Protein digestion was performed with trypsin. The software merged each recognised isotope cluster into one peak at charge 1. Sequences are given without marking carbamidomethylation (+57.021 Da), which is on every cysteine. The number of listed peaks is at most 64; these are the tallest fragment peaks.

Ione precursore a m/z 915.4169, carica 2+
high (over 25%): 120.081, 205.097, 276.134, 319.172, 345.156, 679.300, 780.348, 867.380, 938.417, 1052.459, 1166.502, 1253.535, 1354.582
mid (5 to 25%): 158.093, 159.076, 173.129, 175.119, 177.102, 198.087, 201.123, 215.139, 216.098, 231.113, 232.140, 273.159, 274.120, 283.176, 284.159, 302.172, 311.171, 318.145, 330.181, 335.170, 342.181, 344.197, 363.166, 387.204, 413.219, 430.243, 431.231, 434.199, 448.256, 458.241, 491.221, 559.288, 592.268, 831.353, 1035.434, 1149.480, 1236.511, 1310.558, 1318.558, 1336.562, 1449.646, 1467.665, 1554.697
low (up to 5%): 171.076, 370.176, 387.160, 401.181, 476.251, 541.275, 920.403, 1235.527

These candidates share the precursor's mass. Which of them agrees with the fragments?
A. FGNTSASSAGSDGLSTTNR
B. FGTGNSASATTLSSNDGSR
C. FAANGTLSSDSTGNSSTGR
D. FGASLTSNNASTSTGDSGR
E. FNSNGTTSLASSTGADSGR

Which one? D, FGASLTSNNASTSTGDSGR.

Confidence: very high
Peak annotations:
y1 175.119
y2 232.140
y3 319.172
y4 434.199
y5 491.221
y6 592.268
y7 679.300
y8 780.348
y9 867.380
y10 938.417
y11 1052.459
y12 1166.502
y13 1253.535
y14 1354.582
y15 1467.665
y16 1554.697
b2 205.097
b3 276.134
b4 363.166
b5 476.251
y1-17 158.093
y10-18 920.403
y11-17 1035.434
y12-17 1149.480
y13-18 1235.527
y13-17 1236.511
y14-18 1336.562
y15-18 1449.646
b4-18 345.156
b5-18 458.241
b6-18 559.288
a2 177.102
a4 335.170
a5 448.256
internal AS 159.076
internal SL-28 173.129
internal GAS-18 198.087
internal SL 201.123
internal LT 215.139
internal GAS 216.098
internal SLT-18 284.159
internal SLT 302.172
internal SNNA 387.160
immonium F 120.081